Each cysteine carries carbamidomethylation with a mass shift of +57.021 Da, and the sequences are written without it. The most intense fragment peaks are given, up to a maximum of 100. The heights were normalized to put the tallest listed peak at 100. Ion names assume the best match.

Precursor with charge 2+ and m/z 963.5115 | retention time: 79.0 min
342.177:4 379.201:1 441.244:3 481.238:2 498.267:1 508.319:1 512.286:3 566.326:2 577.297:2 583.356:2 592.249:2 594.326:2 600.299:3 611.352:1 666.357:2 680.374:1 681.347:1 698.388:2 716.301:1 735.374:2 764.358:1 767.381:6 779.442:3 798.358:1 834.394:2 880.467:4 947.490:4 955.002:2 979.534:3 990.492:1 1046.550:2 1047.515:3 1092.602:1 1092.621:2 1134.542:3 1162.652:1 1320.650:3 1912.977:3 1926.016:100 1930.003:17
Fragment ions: 767.381: y6; 880.467: y7; 979.534: y8; 1092.621: y9; 600.299: b5; 834.394: b7; 947.490: b8; 1046.550: b9; 955.002: p-NH3^2+; 1926.016: p
Peptide: KNDELYAIVLPFSNFR
Confidence: 90%
Chemical formula: C90H136N22O25; Theoretical neutral mass: 1925.0047 Da; From protein: NTE family protein (SAMN05444388_10988, A0A1M5S1J3); Protein positions: 135-150; Protein's organism: Flavobacterium johnsoniae; Precursor neutral mass: 1925.008 Da; Stretches of unproven order: K1-L5, Y6-A7, P11-R16

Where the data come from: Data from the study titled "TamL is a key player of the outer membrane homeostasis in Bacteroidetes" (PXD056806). The sample is from Flavobacterium johnsoniae. Sample conditions: medium: CYE medium. Cleavage enzyme: trypsin. Analysis was carried out on timsTOF Pro.